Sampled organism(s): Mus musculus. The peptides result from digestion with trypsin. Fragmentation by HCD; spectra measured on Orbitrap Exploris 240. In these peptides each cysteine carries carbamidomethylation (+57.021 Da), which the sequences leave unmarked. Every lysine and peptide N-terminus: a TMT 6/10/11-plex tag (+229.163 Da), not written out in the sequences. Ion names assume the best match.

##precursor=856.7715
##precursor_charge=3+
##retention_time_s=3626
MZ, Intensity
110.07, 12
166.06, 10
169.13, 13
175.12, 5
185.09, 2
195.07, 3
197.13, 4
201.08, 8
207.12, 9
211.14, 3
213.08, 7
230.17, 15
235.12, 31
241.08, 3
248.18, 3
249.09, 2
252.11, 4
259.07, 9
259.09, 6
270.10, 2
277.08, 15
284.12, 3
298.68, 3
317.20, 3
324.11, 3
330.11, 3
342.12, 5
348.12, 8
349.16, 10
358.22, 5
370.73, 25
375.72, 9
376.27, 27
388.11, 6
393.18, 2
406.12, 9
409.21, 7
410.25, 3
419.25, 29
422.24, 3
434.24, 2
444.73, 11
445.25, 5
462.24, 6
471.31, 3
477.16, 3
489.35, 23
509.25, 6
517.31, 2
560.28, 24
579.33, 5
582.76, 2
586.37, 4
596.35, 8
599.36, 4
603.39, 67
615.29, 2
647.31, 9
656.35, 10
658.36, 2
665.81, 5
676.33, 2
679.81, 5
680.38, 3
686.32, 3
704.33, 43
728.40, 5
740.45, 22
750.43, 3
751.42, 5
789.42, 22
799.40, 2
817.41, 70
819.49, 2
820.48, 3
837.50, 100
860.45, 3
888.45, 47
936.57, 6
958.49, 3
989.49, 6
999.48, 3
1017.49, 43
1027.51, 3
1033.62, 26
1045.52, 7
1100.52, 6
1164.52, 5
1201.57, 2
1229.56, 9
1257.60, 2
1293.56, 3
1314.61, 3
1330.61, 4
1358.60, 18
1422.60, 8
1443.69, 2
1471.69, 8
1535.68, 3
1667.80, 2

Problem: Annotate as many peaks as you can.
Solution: 837.50 = y(5) | 817.41 = b(6) | 603.39 = y(3) | 888.45 = b(7) | 704.33 = b(5) | 1017.49 = b(8) | 235.12 = int(PH) | 419.25 = y(5)++ | 376.27 = y(1) | 1033.62 = y(7) | 370.73 = y(4)++ | 560.28 = b(3) | 489.35 = y(2) | 789.42 = a(6) | 740.45 = y(4) | 1358.60 = b(11)-CH4SO | 277.08 = int(EM(ox)) | 230.17 = intact tag | 169.13 = int(PV-CO) | 110.07 = Imm-H | 349.16 = int(PHN) | 406.12 = int(EM(ox)E) | 207.12 = int(PH-CO) | 1229.56 = b(10)-CH4SO | 647.31 = b(4) | 259.07 = int(EM(ox)-H2O) | 1471.69 = b(12)-CH4SO | 1422.60 = b(11) | 348.12 = int(AEM(ox)) | 201.08 = int(AE) | 936.57 = y(6) | 462.24 = int(PHNI) | 1100.52 = b(9)-CH4SO | 989.49 = a(8) | 388.11 = int(EM(ox)E-H2O) | 259.09 = int(EE) | 1164.52 = b(9) | 445.25 = b(2) | 586.37 = y(3)-NH3 | 197.13 = int(PV) | 252.11 = int(HN) | 211.14 = int(LP) | 1293.56 = b(10) | 330.11 = int(AEM(ox)-H2O) | 241.08 = int(EE-H2O) | 820.48 = y(5)-NH3 | 860.45 = a(7) | 317.20 = b(1) | 1535.68 = b(12) | 686.32 = b(5)-H2O | 477.16 = int(AEM(ox)E) | 999.48 = b(8)-H2O | 799.40 = b(6)-H2O | 249.09 = int(EM(ox)-CO) | 517.31 = y(7)++ | 658.36 = int(PVPHNI) | 676.33 = a(5) | 1667.80 = b(14)-CH4SO

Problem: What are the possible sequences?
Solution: {"SQDSGIAEM(ox)EELPVPHNIK": "99%"}

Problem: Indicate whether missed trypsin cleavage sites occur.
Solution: Zero.

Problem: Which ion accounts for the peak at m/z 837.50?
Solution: The annotation at m/z 837.50 is y(5), which stands for the last 5 residues (PHNIK), charge 1+.

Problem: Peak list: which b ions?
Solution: b1, b2, b3, b4, b5, b6, b7, b8, b9, b10, b11 and b12.